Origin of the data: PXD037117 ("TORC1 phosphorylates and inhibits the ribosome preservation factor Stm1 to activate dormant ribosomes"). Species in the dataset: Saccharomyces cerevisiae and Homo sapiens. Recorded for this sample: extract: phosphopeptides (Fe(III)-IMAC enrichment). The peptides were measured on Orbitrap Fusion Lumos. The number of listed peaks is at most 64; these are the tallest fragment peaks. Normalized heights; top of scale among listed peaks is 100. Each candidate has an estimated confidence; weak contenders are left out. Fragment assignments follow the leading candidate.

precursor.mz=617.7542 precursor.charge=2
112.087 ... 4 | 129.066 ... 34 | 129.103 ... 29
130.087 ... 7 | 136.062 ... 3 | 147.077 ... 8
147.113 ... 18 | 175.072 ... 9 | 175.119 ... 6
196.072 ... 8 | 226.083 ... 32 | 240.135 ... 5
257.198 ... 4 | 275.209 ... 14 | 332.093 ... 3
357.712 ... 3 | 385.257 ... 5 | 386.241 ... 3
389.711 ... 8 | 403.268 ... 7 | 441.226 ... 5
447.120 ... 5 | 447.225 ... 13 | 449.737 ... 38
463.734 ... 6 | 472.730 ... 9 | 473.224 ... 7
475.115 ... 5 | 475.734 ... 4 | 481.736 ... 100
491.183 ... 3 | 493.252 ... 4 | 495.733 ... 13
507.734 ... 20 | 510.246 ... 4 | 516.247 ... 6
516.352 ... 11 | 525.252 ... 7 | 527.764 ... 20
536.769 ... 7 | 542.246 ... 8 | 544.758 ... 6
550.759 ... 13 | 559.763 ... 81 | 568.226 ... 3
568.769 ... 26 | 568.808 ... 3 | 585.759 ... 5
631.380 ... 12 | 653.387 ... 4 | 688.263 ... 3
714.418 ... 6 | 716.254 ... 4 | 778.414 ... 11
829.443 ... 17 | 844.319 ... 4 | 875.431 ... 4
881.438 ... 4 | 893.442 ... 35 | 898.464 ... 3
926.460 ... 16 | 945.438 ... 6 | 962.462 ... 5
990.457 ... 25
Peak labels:
  147.11 y1 +K
  275.21 y2 +K
  403.27 y3 +Q
  516.35 y4 +L
  631.38 y5 +D
  778.41 y6 +M(+15.99)
  389.71 y6^2
  893.44 y7 +D
  447.23 y7^2
  175.07 b2 +SS
  129.10 y1-H2O
  130.09 y1-NH3
  257.20 y2-H2O
  385.26 y3-H2O
  386.24 y3-NH3
  714.42 y6-CH4SO
  357.71 y6-CH4SO^2
  829.44 y7-CH4SO
  875.43 y7-H2O
  962.46 y8-H3PO4
  481.74 y8-H3PO4^2
  525.25 y9-H3PO4^2
  147.08 a2
  568.77 precursor-H3PO4^2
  585.76 precursor-CH4SO^2
  491.18 int DM(+15.99)DL
Candidate peptides:
1. SSS(+79.97)DM(+15.99)DLQKK (confidence 0.99)
Mods: phosphorylation on S3 and oxidation on M5
Backbone bonds with an ion: 8 of 9
Order taken from the database: none